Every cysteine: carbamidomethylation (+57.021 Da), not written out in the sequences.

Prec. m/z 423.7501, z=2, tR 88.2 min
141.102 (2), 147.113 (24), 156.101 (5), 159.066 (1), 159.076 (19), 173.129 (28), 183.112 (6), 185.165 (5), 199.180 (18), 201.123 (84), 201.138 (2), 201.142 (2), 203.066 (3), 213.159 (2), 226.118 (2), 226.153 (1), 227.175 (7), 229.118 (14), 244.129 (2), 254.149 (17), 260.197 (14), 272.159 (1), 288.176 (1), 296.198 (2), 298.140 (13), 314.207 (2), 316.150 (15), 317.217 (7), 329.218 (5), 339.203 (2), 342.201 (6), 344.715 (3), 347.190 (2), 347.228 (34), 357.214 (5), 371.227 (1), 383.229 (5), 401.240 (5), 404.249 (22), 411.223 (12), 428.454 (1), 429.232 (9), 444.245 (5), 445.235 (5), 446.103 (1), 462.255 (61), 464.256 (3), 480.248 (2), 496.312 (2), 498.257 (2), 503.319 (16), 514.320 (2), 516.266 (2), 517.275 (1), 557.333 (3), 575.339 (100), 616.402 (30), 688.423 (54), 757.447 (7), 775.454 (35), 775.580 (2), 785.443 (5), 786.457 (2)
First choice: ASLIDSLK 99%
PTMs: none
Calculated monoisotopic mass: 845.4858 Da
Error: -0.2 ppm
Explained intensity: 78%
Backbone bonds with an ion: 7 of 7
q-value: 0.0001
Protein's organism: Bdellovibrio bacteriovorus
Matched peaks: 147.11 [y1] | 159.08 [b2] | 173.13 [internal SL-CO] | 183.11 [internal SL-H2O] | 199.18 [internal LI-CO] | 201.12 [internal SL] | 203.07 [internal DS] | 227.18 [internal LI] | 229.12 [internal ID] | 254.15 [b3-H2O] | 260.20 [y2] | 272.16 [b3] | 288.18 [y5++] | 296.20 [internal SLI-H2O] | 298.14 [internal IDS-H2O] | 314.21 [internal SLI] | 316.15 [internal IDS] | 329.22 [y3-H2O] | 342.20 [internal LID] | 344.72 [y6++] | 347.23 [y3] | 429.23 [internal SLID] | 444.25 [y4-H2O] | 462.26 [y4] | 557.33 [y5-H2O] | 575.34 [y5] | 688.42 [y6] | 757.45 [y7-H2O] | 775.45 [y7]

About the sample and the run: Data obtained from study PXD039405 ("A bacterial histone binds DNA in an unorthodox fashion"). Conditions of this sample: organism: Bdellovibrio bacteriovorus; material: cells; extract: whole cell extract; method: Q Exactive, HCD, 120 min gradient. The sample was digested using trypsin. The fragments were produced by HCD.